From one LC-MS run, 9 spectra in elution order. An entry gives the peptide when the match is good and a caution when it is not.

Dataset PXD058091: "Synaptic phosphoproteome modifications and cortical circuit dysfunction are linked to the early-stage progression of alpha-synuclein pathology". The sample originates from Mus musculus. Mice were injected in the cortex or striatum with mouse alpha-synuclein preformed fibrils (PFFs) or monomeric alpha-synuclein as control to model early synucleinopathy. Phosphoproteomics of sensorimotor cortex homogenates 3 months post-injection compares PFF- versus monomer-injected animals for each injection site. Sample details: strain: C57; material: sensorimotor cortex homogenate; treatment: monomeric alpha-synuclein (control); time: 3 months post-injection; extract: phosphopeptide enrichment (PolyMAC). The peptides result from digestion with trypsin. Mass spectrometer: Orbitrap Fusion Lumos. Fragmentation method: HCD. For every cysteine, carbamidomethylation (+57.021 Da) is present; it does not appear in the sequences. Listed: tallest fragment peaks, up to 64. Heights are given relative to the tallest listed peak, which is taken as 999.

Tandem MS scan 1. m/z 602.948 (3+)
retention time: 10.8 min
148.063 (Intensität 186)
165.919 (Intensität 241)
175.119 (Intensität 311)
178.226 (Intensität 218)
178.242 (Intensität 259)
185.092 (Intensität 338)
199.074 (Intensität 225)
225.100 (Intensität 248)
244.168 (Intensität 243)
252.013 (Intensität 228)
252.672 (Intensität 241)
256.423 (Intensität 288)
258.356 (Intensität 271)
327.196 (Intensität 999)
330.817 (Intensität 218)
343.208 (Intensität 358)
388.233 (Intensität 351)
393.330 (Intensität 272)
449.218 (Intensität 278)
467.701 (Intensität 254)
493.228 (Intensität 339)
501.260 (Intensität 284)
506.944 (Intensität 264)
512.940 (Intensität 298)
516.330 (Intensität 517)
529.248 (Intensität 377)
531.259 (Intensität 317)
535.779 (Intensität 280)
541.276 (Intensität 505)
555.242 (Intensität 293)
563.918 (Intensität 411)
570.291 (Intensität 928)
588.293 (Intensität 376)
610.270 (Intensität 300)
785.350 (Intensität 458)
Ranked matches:
#1 SPGEAKS[Phospho]PGEAKSPGEAK: 50%
#2 S[Phospho]PGEAKSPGEAKSPGEAK: 40%
Fragment matches for the leading candidate:
185.092 b2+
501.260 y5+
535.779 y11++
570.291 b6+
588.293 y6+
610.270 b12++

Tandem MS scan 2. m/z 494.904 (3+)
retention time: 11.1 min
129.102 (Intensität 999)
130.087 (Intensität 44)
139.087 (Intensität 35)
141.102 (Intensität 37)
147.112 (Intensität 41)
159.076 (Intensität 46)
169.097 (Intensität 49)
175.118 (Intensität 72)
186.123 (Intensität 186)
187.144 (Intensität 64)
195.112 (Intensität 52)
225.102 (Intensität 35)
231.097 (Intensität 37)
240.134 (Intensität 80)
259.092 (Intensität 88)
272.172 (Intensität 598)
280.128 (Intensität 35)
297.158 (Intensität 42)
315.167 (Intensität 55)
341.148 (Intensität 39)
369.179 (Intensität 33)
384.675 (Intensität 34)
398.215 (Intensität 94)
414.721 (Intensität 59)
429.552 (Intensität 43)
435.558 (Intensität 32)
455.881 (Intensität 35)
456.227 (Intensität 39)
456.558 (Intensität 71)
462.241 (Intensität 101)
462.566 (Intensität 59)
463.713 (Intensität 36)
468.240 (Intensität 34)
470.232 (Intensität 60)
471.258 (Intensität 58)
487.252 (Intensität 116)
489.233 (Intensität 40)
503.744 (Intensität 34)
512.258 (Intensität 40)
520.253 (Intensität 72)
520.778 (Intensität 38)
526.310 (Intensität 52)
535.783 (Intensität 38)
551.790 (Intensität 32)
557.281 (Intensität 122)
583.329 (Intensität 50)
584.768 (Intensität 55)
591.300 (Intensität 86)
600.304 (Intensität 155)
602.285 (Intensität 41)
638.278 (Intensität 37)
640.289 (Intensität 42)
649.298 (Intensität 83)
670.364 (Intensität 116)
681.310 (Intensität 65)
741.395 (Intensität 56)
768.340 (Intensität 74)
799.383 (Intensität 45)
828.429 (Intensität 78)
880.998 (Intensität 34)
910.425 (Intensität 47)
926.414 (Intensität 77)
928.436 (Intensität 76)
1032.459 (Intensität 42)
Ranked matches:
#1 GKEELSASGKGS[Phospho]PR: 99%
Fragment matches:
159.076 int. SA
169.097 b2-NH3+
175.118 y1+
186.123 b2+
231.097 int. EE-CO
259.092 int. EE
272.172 y2+
297.158 b3-H2O+
315.167 b3+
384.675 y7++
398.215 y4-H3PO4+
414.721 y9-H3PO4++
462.241 prec-H3PO4+++
463.713 y9++
471.258 y10-H3PO4++
489.233 prec-NH3+++
520.253 y10++
526.310 y5-H3PO4+
535.783 y11-H3PO4++
557.281 b12-H3PO4++
583.329 y6-H3PO4+
584.768 y11++
600.304 y12-H3PO4++
640.289 y12-H2O++
649.298 y12++
670.364 y7-H3PO4+
681.310 y6+
741.395 y8-H3PO4+
768.340 y7+
828.429 y9-H3PO4+
926.414 y9+

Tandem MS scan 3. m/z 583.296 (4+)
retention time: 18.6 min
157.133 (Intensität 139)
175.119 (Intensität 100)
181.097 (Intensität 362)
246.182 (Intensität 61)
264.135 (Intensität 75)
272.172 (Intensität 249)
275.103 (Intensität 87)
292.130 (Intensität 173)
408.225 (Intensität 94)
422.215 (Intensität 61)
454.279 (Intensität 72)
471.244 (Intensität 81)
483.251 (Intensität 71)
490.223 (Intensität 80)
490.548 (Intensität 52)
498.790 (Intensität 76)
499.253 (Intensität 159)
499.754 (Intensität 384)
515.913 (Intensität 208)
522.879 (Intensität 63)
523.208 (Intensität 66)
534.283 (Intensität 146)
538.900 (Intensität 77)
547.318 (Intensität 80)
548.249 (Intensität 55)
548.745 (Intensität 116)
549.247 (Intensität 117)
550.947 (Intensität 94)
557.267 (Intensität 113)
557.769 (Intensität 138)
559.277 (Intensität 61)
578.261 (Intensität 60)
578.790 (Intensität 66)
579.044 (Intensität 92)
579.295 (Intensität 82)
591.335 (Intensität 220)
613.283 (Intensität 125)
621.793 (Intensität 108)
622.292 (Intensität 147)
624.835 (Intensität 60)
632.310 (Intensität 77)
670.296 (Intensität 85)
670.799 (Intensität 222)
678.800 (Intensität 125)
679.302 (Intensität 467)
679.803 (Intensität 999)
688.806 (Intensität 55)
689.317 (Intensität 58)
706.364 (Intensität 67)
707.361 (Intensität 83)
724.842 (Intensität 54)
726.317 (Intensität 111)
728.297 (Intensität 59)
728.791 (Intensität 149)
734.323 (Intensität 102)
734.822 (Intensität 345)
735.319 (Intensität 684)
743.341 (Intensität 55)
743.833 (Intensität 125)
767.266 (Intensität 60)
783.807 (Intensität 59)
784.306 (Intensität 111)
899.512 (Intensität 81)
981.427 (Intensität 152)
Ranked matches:
#1 EADSKPVSQKS[Phospho]PPPAEKVEVK: 25%
#2 EADSKPVS[Phospho]QKSPPPAEKVEVK: 15%
#3 EADS[Phospho]KPVSQKSPPPAEKVEVK: 10%
Fragment matches for the leading candidate:
246.182 y2+
498.790 y9++
547.318 y10++
578.790 prec-H2O++++
579.044 prec-NH3++++
579.295 prec-NH3++++ isotope
622.292 y11-NH3++
899.512 y8+

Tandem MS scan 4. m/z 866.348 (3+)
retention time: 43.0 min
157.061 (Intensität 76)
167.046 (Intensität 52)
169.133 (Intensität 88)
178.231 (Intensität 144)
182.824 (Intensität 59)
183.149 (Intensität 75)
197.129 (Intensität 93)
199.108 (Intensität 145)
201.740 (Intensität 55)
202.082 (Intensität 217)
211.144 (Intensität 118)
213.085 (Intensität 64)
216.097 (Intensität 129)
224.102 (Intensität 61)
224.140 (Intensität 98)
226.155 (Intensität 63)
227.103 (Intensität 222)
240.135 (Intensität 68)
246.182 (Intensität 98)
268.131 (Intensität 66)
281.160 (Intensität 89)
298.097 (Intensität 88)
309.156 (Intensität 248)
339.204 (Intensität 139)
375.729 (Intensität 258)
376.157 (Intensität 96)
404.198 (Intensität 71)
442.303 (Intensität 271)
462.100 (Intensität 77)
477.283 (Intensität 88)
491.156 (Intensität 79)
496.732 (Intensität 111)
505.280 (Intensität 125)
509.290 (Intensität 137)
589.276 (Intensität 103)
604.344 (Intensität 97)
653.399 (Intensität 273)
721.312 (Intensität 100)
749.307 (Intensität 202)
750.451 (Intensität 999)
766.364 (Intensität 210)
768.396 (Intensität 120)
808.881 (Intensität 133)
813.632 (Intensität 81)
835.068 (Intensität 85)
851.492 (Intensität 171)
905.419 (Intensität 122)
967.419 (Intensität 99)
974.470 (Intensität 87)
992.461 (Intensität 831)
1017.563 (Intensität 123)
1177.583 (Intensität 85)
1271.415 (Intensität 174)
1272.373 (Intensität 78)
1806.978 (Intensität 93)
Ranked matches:
#1 SNS[Phospho]QCDSHDEEIS[Phospho]PTPPNPVVK: 45%
#2 SNSQCDS[Phospho]HDEEIS[Phospho]PTPPNPVVK: 40%
Fragment matches for the leading candidate:
202.082 b2+
246.182 y2+
309.156 int. PPN
375.729 y7++
442.303 y4+
491.156 int. QCDS
505.280 int. PPNPV
509.290 y10-H3PO4++
604.344 int. PPNPVV
653.399 y6+
750.451 y7+
851.492 y8+
1271.415 b11-H3PO4+

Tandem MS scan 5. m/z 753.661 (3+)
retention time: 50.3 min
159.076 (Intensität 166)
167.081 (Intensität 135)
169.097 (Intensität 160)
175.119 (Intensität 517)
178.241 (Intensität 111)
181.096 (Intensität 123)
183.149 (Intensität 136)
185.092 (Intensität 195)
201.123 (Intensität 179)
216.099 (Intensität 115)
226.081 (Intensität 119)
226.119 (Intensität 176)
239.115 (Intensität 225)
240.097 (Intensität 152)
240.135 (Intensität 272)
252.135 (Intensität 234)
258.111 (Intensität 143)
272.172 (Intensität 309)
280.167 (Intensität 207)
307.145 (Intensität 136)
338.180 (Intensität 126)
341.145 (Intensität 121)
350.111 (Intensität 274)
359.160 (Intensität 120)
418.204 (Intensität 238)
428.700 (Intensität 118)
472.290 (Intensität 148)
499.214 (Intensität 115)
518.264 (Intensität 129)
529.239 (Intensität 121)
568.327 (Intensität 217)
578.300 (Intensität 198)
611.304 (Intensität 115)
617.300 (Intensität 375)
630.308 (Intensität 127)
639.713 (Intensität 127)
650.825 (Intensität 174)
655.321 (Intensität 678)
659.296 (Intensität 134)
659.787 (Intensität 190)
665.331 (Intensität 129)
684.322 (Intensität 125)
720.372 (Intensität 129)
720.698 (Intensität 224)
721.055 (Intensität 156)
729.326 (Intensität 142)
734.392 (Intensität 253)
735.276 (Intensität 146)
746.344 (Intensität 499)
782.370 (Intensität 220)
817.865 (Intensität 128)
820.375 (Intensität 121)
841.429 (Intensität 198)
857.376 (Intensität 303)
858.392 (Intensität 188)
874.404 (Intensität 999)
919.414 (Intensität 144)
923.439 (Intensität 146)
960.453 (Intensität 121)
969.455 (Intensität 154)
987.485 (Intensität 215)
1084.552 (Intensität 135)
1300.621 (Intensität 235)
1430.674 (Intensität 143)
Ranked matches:
#1 ASVGDSSQEFS[Phospho]PIQEAQQDR: 85%
Fragment matches:
159.076 b2+
175.119 y1+
240.135 b3-H2O+
418.204 y3+
428.700 y7-H2O++
499.214 b6-H2O+
529.239 y4-NH3+
617.300 y5+
650.825 y11-H3PO4++
746.344 y6+
857.376 y7-NH3+
874.404 y7+
987.485 y8+
1300.621 y11-H3PO4+

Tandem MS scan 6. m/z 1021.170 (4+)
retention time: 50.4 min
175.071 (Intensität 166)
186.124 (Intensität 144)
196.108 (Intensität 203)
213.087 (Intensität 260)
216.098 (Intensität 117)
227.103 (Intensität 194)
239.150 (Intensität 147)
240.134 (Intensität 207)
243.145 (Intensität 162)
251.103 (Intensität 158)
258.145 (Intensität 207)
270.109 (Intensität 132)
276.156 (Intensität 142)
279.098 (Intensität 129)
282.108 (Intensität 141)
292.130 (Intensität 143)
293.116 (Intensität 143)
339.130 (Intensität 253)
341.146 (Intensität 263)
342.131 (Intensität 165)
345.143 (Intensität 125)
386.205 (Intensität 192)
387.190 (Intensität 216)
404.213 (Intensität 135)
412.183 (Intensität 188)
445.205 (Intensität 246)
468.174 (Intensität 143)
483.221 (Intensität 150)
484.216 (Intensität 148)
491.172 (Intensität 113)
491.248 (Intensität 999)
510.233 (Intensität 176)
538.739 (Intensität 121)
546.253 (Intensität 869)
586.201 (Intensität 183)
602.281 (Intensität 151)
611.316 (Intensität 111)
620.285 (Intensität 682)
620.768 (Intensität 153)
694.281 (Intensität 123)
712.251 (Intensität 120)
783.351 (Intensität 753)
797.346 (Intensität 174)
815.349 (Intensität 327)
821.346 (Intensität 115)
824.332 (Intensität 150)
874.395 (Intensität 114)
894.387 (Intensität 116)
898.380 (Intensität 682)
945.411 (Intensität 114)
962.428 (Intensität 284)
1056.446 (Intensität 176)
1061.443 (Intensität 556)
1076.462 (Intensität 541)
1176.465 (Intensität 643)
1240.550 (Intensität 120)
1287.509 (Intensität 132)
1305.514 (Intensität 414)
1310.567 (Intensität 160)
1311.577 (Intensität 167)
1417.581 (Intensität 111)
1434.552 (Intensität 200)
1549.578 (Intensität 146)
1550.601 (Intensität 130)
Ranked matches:
#1 DSGGKTPGDFNYAYQKPENAAGS[Phospho]PDEEDYDYESQEK: 90%
Fragment matches:
175.071 a2+
186.124 int. GK
213.087 int. PD
216.098 int. SQ
227.103 int. PE
243.145 int. GGK
251.103 int. DY-CO
258.145 y2-H2O+
270.109 int. PGD
276.156 y2+
279.098 int. DY
292.130 int. YQ
293.116 int. YE
341.146 int. PEN
342.131 int. PDE
345.143 int. ESQ
386.205 y3-H2O+
387.190 y3-NH3+
404.213 y3+
412.183 int. PENA
445.205 b5+
483.221 int. PENAA
491.248 y4+
538.739 b11++
546.253 b6+
586.201 int. PDEED
602.281 y5-H2O+
620.285 y5+
694.281 int. PGDFNY
783.351 y6+
797.346 b9-H2O+
815.349 b9+
898.380 y7+
945.411 b10-NH3+
962.428 b10+
1061.443 y8+
1076.462 b11+
1176.465 y9+
1287.509 y10-H2O+
1305.514 y10+
1310.567 b13+
1311.577 b13+ isotope
1434.552 y11+
1549.578 y12+

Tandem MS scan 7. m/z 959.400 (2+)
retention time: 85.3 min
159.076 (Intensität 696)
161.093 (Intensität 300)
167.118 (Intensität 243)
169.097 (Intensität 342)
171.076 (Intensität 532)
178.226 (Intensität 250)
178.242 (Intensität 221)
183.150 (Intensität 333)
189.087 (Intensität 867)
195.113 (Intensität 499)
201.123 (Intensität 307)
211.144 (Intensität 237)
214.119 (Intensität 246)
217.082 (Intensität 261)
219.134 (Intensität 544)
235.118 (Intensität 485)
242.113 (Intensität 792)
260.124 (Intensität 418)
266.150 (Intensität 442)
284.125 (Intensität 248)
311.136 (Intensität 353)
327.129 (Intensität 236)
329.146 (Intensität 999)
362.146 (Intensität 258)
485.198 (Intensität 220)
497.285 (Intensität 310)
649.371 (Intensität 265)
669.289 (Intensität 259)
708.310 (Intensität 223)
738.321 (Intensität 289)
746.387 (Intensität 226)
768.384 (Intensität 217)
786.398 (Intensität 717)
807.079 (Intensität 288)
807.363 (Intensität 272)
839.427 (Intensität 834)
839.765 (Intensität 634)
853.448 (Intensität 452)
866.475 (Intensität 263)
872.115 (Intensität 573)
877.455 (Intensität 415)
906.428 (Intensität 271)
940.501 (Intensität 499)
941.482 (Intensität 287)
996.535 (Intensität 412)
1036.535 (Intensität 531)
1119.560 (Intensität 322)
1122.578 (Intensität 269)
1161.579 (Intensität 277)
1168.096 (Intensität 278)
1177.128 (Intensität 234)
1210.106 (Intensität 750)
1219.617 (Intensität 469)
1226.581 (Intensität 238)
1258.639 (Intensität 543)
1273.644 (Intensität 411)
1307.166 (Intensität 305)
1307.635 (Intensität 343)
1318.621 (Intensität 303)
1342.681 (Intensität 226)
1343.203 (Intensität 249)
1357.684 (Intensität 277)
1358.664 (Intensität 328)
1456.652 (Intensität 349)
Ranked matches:
#1 SATSSS[Phospho]PGS[Phospho]PIHSLETSL: 40%
#2 SATS[Phospho]SSPGS[Phospho]PIHSLETSL: 25%
#3 SATSS[Phospho]SPGS[Phospho]PIHSLETSL: 10%
Fragment matches for the leading candidate:
159.076 b2+
201.123 y2-H2O+
219.134 y2+
242.113 b3-H2O+
260.124 b3+
329.146 b4-H2O+
768.384 y7-H2O+
786.398 y7+
996.535 y9+
1122.578 y11-H3PO4+

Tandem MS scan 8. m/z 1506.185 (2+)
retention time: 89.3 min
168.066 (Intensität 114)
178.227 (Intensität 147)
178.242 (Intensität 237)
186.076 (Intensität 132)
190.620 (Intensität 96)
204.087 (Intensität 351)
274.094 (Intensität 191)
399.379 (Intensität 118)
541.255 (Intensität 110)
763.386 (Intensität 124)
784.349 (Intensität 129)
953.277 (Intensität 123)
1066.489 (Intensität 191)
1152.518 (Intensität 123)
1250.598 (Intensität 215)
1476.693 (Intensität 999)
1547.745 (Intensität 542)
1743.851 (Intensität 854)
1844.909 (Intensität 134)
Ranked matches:
#1 AEAESGLGS[Phospho]PTSTPVAPEALSSEMSELGAR: 75%
#2 AEAES[Phospho]GLGSPTSTPVAPEALSSEMSELGAR: 10%
Fragment matches for the leading candidate:
763.386 y7+
784.349 b9-H3PO4+
1066.489 y10+
1250.598 y12+
1476.693 y14+
1547.745 y15+
1743.851 y17+
1844.909 y18+

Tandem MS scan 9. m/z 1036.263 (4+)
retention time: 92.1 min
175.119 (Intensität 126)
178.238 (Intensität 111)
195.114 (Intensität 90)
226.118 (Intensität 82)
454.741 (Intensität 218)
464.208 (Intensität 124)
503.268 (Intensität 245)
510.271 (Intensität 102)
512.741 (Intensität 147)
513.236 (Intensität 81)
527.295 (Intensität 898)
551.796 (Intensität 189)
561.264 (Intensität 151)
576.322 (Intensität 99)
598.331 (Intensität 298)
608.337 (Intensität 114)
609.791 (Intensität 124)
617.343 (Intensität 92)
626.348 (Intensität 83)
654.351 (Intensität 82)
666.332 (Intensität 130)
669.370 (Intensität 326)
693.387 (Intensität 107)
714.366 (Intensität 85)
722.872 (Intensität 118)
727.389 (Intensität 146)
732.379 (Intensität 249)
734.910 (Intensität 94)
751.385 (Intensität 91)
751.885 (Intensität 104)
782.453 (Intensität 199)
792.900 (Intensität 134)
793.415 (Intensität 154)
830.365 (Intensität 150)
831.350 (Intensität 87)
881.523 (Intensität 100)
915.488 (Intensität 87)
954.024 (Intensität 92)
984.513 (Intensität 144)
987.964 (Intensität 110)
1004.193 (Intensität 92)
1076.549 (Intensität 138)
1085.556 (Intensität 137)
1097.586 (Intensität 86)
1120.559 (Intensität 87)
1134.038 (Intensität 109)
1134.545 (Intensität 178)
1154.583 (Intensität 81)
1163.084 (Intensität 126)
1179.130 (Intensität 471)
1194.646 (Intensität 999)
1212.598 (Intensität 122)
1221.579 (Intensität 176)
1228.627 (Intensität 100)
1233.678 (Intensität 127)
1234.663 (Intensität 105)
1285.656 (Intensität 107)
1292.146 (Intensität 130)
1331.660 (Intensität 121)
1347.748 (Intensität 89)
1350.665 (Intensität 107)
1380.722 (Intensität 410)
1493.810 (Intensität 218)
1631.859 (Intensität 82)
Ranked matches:
#1 SS[Phospho]PPRPQPPPPLLGTVSSPSSS[Phospho]PTHLWPSEVIAAPPSAR: 35%
#2 SS[Phospho]PPRPQPPPPLLGTVSS[Phospho]PSSSPTHLWPSEVIAAPPSAR: 15%
#3 SS[Phospho]PPRPQPPPPLLGTVSSPSS[Phospho]SPTHLWPSEVIAAPPSAR: 10%
#4 S[Phospho]SPPRPQPPPPLLGTVSSPSSS[Phospho]PTHLWPSEVIAAPPSAR: 5%
Fragment matches for the leading candidate:
175.119 y1+
195.114 int. PP
226.118 int. PQ
464.208 b8++
510.271 y5-NH3+
512.741 b9++
527.295 y5+
561.264 b10++
576.322 int. PPRPQ
598.331 y6+
609.791 b11++
617.343 b12-H3PO4++
666.332 b12++
669.370 y7+
714.366 b13-NH3++
722.872 b13++
732.379 b7-H3PO4+
751.385 b14++
751.885 b14++ isotope
782.453 y8+
792.900 b15-H2O++
830.365 b7+
881.523 y9+
1097.586 y11+
1134.038 y21++
1134.545 y21++ isotope
1194.646 y12+
1233.678 b12-H3PO4+
1331.660 b12+
1380.722 y13+
1493.810 y14+